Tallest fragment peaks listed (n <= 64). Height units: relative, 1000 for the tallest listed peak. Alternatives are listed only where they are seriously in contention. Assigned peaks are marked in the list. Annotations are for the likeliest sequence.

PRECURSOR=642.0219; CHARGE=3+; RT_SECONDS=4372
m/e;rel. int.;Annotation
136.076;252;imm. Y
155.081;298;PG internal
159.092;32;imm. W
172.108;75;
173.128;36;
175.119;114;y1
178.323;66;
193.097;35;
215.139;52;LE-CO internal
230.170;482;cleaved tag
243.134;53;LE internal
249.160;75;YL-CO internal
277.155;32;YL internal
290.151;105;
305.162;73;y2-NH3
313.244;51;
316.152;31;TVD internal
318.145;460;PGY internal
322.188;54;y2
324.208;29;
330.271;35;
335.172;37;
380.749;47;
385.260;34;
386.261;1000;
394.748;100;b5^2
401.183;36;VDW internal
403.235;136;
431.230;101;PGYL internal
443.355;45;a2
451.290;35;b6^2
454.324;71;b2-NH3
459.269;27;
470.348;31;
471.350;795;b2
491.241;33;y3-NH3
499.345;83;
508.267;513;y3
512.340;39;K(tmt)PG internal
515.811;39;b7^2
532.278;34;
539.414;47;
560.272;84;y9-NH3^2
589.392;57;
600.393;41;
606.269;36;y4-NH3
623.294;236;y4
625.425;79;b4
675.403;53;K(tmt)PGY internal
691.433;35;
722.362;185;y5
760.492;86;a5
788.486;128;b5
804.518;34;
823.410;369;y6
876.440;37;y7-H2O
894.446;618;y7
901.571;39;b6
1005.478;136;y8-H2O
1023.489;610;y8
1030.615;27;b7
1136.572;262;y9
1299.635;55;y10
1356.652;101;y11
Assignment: LK(tmt)PGYLEATVDWFR (0.99)
PTMs: a TMT 6/10/11-plex tag on K2; Calculated mass: 1923.0457 Da; Error: -1.0 ppm; Cleavages seen: 12 of 13; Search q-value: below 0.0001; Protein: Inorganic pyrophosphatase (PPA1, Q15181); Position in protein: 178-191; Residues whose order the peaks leave open: L1-K2

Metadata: The specimen is from Homo sapiens. Sample conditions: material: cultured cells. Protein cleavage by trypsin. Instrument: Orbitrap Fusion Lumos (fragmentation by HCD).